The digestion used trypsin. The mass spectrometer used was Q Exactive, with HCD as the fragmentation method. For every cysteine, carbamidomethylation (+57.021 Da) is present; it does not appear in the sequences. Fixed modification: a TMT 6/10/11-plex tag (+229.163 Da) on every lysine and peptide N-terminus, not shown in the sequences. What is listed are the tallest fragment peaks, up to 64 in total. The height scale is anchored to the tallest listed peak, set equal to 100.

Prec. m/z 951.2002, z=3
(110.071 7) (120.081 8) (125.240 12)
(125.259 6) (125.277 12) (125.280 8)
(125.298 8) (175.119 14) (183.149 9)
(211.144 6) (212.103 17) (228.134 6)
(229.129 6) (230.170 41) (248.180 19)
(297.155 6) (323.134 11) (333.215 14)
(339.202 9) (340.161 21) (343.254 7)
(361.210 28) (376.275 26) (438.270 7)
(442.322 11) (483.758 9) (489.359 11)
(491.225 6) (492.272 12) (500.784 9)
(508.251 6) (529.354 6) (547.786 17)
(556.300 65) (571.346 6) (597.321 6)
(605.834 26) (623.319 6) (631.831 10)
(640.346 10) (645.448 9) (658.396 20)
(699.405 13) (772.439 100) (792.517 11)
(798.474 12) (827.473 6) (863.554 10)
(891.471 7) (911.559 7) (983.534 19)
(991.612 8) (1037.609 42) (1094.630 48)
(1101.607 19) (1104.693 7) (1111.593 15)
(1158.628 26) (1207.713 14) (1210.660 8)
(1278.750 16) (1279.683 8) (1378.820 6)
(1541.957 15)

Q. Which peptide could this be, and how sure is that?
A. {"LVSENPNQVSLVALGPLTNLAM(ox)AVR": "99%"}

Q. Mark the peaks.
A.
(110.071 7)[n/a] (120.081 8)[n/a] (125.240 12)[n/a]
(125.259 6)[n/a] (125.277 12)[n/a] (125.280 8)[n/a]
(125.298 8)[n/a] (175.119 14)[y1] (183.149 9)[n/a]
(211.144 6)[n/a] (212.103 17)[n/a] (228.134 6)[n/a]
(229.129 6)[n/a] (230.170 41)[tag ion] (248.180 19)[n/a]
(297.155 6)[n/a] (323.134 11)[n/a] (333.215 14)[n/a]
(339.202 9)[int. ALGP] (340.161 21)[int. PNQ] (343.254 7)[b1]
(361.210 28)[n/a] (376.275 26)[n/a] (438.270 7)[n/a]
(442.322 11)[b2] (483.758 9)[n/a] (489.359 11)[n/a]
(491.225 6)[n/a] (492.272 12)[n/a] (500.784 9)[n/a]
(508.251 6)[n/a] (529.354 6)[b3] (547.786 17)[n/a]
(556.300 65)[n/a] (571.346 6)[n/a] (597.321 6)[n/a]
(605.834 26)[n/a] (623.319 6)[n/a] (631.831 10)[n/a]
(640.346 10)[n/a] (645.448 9)[n/a] (658.396 20)[b4]
(699.405 13)[n/a] (772.439 100)[b5] (792.517 11)[n/a]
(798.474 12)[n/a] (827.473 6)[y8-CH4SO] (863.554 10)[n/a]
(891.471 7)[y8] (911.559 7)[n/a] (983.534 19)[b7]
(991.612 8)[n/a] (1037.609 42)[y10-CH4SO] (1094.630 48)[y11-CH4SO]
(1101.607 19)[y10] (1104.693 7)[n/a] (1111.593 15)[b8]
(1158.628 26)[y11] (1207.713 14)[y12-CH4SO] (1210.660 8)[b9]
(1278.750 16)[y13-CH4SO] (1279.683 8)[b10-H2O] (1378.820 6)[n/a]
(1541.957 15)[n/a]

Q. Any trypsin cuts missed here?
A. No.

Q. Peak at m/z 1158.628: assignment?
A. Assignment for m/z 1158.628: y11, i.e. the last 11 residues (GPLTNLAMAVR), charge 1+.